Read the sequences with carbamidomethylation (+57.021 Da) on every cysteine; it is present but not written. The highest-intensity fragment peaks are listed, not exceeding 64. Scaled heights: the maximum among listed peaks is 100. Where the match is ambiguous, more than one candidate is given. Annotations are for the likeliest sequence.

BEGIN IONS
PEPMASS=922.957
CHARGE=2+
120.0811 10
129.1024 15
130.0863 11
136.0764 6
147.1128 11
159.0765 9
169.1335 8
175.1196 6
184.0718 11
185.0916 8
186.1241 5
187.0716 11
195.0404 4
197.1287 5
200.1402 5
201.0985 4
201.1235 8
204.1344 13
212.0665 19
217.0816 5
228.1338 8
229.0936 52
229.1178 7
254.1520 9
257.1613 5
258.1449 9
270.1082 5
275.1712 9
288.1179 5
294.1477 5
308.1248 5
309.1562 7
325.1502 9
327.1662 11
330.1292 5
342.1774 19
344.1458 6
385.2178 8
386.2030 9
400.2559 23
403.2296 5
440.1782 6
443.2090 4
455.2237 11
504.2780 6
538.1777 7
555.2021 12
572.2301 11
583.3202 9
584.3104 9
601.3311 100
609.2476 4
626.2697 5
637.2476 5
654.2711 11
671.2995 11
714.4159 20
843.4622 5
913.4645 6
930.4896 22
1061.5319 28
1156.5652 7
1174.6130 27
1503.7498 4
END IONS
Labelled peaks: 129.1024 is y1-H2O; 130.0863 is y1-NH3; 147.1128 is y1; 200.1402 is internal-NL-CO; 201.0985 is a2; 201.1235 is internal-LD-CO; 212.0665 is b2-NH3; 217.0816 is internal-SE; 228.1338 is internal-NL; 229.0936 is b2; 229.1178 is internal-LD; 257.1613 is y2-H2O; 258.1449 is y2-NH3; 275.1712 is y2; 309.1562 is internal-PTQ-H2O; 325.1502 is b3-NH3; 327.1662 is internal-PTQ; 330.1292 is internal-DDV; 342.1774 is b3; 344.1458 is internal-LDD; 385.2178 is y3-H2O; 386.2030 is y3-NH3; 403.2296 is y3; 440.1782 is b4-NH3; 455.2237 is internal-PTQQ; 504.2780 is y4; 555.2021 is b5-NH3; 572.2301 is b5; 583.3202 is y5-H2O; 601.3311 is y5; 654.2711 is b6-NH3; 671.2995 is b6; 714.4159 is y6; 843.4622 is y7; 913.4645 is y8-NH3; 930.4896 is y8; 1061.5319 is y9; 1174.6130 is y10; 1503.7498 is y13
Top candidate: NNLDDVIMSELPTQQK
Assignment confidence: secure, 99%
Modifications: none | Elemental formula: C77H129N21O29S | Theoretical neutral mass: 1843.8986 Da | Cleavages seen: 13 of 15 | Observed mass: 1843.899 Da

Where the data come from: The study's record names Spodoptera frugiperda and Trichoplusia ni. Protease: trypsin. Note that fragments of known charge are reported as if singly charged.